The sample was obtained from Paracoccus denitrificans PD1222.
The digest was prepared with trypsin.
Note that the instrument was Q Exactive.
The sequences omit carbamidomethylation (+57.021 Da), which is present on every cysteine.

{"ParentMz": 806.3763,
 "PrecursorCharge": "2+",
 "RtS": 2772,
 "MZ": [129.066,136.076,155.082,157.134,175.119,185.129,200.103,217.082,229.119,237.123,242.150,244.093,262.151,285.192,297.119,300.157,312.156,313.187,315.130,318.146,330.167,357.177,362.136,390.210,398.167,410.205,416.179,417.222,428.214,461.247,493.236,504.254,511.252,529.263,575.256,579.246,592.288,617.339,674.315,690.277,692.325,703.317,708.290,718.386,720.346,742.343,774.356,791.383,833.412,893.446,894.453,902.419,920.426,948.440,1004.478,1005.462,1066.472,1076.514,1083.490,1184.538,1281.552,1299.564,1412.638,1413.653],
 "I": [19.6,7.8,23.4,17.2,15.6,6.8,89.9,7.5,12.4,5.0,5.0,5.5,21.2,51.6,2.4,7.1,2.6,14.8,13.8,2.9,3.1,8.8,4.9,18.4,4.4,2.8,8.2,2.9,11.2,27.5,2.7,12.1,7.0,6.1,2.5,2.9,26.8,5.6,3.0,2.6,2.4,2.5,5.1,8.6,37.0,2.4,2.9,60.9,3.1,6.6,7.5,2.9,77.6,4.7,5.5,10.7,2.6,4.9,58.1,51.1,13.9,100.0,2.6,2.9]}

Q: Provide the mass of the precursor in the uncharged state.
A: 1610.738 Da = 2 × (m/z − 1.00728).

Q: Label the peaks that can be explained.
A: 129.07 (b2); 136.08 (imm(Y)); 157.13 (internal AI-28); 175.12 (y1); 185.13 (internal AI); 200.10 (b3); 217.08 (internal DT); 229.12 (internal ID); 242.15 (internal GAI); 262.15 (y2); 285.19 (a4); 300.16 (internal AID); 312.16 (internal IDT-18); 313.19 (b4); 330.17 (internal IDT); 357.18 (internal GAID); 390.21 (y3); 410.21 (b5-18); 428.21 (b5); 461.25 (y4); 511.25 (b6-18); 529.26 (b6); 575.26 (y5-17); 592.29 (y5); 674.32 (b7-18); 692.33 (b7); 703.32 (y6-17); 720.35 (y6); 742.34 (y13^2); 774.36 (y7-17); 791.38 (y7); 902.42 (y8-18); 920.43 (y8); 1066.47 (y9-17); 1083.49 (y9); 1184.54 (y10); 1281.55 (y11-18); 1299.56 (y11); 1412.64 (y12); 1413.65 (y12+i)

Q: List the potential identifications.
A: {"AGAIDTYEAQMAQSR": "99%"}